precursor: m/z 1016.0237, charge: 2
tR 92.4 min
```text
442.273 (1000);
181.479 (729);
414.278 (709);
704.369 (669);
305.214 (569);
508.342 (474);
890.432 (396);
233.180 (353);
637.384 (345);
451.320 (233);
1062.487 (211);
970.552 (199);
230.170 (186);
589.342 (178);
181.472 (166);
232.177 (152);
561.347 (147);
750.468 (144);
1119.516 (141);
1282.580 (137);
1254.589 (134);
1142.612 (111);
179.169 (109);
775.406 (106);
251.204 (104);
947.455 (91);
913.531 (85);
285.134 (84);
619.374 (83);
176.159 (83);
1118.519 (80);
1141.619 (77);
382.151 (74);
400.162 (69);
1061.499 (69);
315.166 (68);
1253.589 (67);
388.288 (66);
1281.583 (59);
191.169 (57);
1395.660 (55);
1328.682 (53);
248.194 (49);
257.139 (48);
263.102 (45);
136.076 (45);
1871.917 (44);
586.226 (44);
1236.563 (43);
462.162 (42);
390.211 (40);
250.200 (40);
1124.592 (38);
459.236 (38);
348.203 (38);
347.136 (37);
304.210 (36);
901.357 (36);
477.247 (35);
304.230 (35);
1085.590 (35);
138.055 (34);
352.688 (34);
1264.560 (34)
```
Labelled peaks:
| m/z | ion |
|---|---|
| 136.076 | Y immonium |
| 263.102 | int FD |
| 305.214 | whole tag |
| 414.278 | a1 |
| 442.273 | b1 |
| 451.320 | y1 |
| 508.342 | y2 |
| 561.347 | a2 |
| 589.342 | b2 |
| 619.374 | y3-H2O |
| 637.384 | y3 |
| 704.369 | b3 |
| 750.468 | y4 |
| 775.406 | b4 |
| 890.432 | b5 |
| 913.531 | y5 |
| 947.455 | b6 |
| 970.552 | y6 |
| 1061.499 | b7 |
| 1118.519 | b8 |
| 1124.592 | y8-NH3 |
| 1141.619 | y8 |
| 1253.589 | a9 |
| 1264.560 | b9-NH3 |
| 1281.583 | b9 |
Putative IDs:
1. (+304.21)-HFDADGNGYIEGK(+304.21) [99%]
Chemical formula: C78[13C]14H137N19[15N]4O28
Error: -1.3 ppm
Explained intensity: 61%
Bonds covered: 12 of 12
Residues whose order the peaks leave open: none

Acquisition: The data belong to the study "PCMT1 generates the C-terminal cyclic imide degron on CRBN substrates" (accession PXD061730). The study covers Homo sapiens and Mus musculus. enzyme=trypsin. MS instrument: Orbitrap Eclipse | fragmentation: HCD.